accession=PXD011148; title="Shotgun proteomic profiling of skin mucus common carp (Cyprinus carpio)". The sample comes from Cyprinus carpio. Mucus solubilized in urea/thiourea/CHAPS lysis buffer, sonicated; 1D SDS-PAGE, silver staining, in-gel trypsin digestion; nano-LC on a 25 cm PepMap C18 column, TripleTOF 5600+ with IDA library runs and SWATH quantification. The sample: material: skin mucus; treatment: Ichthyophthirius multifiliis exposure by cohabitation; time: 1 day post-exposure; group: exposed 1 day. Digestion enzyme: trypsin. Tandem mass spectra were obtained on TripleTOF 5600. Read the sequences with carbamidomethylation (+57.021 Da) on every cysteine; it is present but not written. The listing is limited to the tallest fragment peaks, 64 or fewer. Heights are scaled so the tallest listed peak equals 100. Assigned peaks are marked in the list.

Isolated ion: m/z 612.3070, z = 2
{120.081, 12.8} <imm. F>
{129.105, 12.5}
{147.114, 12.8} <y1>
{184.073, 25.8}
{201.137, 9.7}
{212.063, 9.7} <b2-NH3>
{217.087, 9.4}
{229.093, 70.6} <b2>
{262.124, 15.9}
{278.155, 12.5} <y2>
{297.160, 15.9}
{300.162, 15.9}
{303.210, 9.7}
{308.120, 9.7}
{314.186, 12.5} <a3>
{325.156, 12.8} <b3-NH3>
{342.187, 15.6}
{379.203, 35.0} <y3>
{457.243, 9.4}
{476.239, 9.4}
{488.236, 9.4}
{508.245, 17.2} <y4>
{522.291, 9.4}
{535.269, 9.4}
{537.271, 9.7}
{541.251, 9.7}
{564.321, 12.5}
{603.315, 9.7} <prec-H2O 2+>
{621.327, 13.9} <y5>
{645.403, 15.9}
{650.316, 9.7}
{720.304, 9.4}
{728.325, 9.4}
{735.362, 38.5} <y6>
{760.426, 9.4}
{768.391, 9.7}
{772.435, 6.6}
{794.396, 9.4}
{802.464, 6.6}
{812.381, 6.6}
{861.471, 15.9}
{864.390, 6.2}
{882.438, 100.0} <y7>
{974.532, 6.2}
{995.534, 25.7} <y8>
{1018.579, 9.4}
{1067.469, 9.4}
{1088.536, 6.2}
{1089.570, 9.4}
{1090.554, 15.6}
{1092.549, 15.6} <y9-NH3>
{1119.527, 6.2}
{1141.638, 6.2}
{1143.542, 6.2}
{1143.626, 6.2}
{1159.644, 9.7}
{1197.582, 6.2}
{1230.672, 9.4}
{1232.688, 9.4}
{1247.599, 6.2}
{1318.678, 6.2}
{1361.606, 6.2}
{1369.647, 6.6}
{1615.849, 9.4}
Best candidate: NNIFNLETMK (99%)
Chemical formula: C53H86N14O17S
Calculated monoisotopic mass: 1222.6016 Da
Share of listed intensity explained: 45%
Backbone bonds with an ion: 8 of 9
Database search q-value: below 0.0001
Stretches of unproven order: none